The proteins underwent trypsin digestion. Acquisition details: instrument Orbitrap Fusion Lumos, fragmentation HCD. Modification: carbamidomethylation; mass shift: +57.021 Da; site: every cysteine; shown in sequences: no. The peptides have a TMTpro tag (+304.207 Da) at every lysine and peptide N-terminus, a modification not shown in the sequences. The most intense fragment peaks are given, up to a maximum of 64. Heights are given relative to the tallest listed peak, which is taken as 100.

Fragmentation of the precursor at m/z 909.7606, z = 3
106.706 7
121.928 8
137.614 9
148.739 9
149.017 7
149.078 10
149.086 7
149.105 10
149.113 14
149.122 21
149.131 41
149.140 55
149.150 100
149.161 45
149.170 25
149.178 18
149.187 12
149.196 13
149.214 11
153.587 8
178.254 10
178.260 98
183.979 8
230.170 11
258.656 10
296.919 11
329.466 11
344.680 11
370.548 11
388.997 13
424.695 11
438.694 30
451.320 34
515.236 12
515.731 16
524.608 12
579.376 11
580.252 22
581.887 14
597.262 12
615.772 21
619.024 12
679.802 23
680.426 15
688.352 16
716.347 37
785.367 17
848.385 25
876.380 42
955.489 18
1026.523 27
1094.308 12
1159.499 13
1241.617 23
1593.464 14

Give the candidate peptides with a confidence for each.
CGGHCPGEAQQSQACDTQK [99%]

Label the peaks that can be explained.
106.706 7 ?
121.928 8 ?
137.614 9 ?
148.739 9 ?
149.017 7 ?
149.078 10 ?
149.086 7 ?
149.105 10 ?
149.113 14 ?
149.122 21 ?
149.131 41 ?
149.140 55 ?
149.150 100 ?
149.161 45 ?
149.170 25 ?
149.178 18 ?
149.187 12 ?
149.196 13 ?
149.214 11 ?
153.587 8 ?
178.254 10 ?
178.260 98 ?
183.979 8 ?
230.170 11 ?
258.656 10 ?
296.919 11 ?
329.466 11 ?
344.680 11 ?
370.548 11 ?
388.997 13 ?
424.695 11 ?
438.694 30 b(5)²⁺
451.320 34 y(1)
515.236 12 ?
515.731 16 b(7)²⁺
524.608 12 ?
579.376 11 y(2)
580.252 22 b(8)²⁺
581.887 14 ?
597.262 12 ?
615.772 21 b(9)²⁺
619.024 12 ?
679.802 23 b(10)²⁺
680.426 15 y(3)
688.352 16 a(4)
716.347 37 b(4)
785.367 17 ?
848.385 25 a(5)
876.380 42 b(5)
955.489 18 y(5)
1026.523 27 y(6)
1094.308 12 ?
1159.499 13 b(8)
1241.617 23 y(8)
1593.464 14 ?

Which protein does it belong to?
Properdin (Cfp, P11680), residues 166 to 184.